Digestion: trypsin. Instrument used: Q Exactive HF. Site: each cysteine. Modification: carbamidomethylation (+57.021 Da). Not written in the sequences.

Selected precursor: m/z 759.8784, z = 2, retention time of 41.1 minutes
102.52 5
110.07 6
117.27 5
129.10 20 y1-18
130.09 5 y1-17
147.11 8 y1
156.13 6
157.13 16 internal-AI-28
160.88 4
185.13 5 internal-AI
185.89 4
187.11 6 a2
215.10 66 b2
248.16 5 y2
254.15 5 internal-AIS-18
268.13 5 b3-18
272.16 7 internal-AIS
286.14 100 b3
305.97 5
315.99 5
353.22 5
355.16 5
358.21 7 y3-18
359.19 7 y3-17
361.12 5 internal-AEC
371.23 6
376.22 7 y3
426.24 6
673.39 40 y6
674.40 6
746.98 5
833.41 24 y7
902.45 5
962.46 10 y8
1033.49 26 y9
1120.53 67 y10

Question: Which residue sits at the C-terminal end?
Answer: K = lysine.

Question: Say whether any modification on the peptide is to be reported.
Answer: None.

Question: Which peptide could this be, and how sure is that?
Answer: {"VDAISAECPSLQTK": "almost certain"}

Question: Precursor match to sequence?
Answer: A theoretical m/z of 759.8771 puts the error at +1.8 ppm.